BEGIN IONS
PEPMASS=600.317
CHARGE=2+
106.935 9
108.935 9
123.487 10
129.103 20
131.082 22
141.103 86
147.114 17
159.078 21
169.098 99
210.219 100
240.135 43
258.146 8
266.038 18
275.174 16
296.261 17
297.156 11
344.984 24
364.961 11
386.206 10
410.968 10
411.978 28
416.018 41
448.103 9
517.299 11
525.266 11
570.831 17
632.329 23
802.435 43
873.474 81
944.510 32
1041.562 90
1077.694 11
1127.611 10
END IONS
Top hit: GTPAAGIDLEQK
Match probability: 99%
Formula: C51H86N14O19; Calculated mass: 1198.6194 Da; Share of listed intensity explained: 47%; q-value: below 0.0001; Taxon: Bacillus subtilis; Residues whose order the peaks leave open: G1-T2, G6-I7, L9-E10
Assigned peaks:
- 147.114: y1
- 275.174: y2
- 517.299: y4
- 632.329: y5
- 802.435: y7
- 873.474: y8
- 944.510: y9
- 1041.562: y10
- 159.078: b2
- 129.103: y1-H2O
- 258.146: y2-NH3
- 386.206: y3-H2O
- 131.082: a2
- 240.135: internal PAA
- 297.156: internal PAAG
- 525.266: internal PAAGID

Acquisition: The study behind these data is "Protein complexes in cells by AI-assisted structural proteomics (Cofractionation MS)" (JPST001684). Organism: Bacillus subtilis subsp. subtilis str. 168. Sample conditions: strain: 168. Digestion of the proteins employed trypsin. MS/MS acquired on Q Exactive.